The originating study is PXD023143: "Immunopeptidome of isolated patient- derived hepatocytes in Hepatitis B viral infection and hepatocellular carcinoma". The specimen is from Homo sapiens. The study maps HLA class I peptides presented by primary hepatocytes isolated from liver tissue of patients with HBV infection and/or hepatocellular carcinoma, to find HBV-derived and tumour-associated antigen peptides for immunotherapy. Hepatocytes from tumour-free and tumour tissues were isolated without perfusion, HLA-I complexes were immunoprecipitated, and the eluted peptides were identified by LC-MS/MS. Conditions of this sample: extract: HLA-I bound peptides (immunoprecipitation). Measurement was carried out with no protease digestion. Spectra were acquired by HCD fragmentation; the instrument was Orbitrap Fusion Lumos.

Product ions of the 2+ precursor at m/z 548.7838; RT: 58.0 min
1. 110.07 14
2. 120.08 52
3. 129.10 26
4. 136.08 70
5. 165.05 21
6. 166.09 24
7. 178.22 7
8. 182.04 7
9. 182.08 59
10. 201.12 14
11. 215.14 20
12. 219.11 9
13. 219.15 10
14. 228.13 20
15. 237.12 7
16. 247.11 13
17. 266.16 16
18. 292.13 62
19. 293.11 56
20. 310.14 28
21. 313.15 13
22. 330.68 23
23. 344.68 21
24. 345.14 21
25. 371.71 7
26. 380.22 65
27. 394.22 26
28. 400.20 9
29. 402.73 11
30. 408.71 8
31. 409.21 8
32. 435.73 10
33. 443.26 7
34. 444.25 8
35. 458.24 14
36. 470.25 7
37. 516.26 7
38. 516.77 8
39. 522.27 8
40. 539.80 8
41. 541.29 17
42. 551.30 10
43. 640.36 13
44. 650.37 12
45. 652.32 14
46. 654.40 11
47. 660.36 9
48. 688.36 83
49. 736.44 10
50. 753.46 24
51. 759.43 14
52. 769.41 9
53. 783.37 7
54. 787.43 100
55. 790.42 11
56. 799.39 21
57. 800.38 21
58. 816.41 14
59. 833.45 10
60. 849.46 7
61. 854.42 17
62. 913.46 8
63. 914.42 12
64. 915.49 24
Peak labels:
b7 787.43
b6 688.36
imm Y 136.08
y2-H2O 292.13
y1 182.08
y2-NH3 293.11
imm F 120.08
y2 310.14
b7 2+ 394.22
b8 915.49
b6 2+ 344.68
internal VQ 228.13
b5 541.29
b2 266.16
b8 2+ 458.24
imm H 110.07
a7 759.43
internal FA 219.11
b7-H2O 769.41
a6 660.36
y3 409.21
b4 470.25
Interpretation: HKGFAFVQY [99%]
Matched intensity: 55% | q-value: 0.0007